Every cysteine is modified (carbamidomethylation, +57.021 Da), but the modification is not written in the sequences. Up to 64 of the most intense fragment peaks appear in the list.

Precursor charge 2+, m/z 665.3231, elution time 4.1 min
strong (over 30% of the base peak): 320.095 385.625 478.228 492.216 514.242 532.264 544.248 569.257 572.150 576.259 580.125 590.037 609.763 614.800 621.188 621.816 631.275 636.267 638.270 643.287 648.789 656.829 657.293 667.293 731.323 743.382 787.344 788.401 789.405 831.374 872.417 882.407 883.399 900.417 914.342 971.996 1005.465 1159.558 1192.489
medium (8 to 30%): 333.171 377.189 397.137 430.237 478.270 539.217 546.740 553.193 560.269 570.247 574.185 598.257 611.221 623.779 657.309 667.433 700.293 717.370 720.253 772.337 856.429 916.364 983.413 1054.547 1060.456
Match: [Glu->pyro-Glu]-EVGHHASSIPDAK - very low
Fragment matches: 333.171: y3; 717.370: y7; 788.401: y8; 560.269: y11++; 700.293: b7; 787.344: b8; 900.417: b9; 882.407: b9-H2O

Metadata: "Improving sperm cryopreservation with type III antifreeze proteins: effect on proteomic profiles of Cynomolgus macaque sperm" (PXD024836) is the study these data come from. Sample conditions: organism: Macaca fascicularis; material: sperm. Peptides were produced with trypsin as the protease. The instrument in this experiment was timsTOF Pro.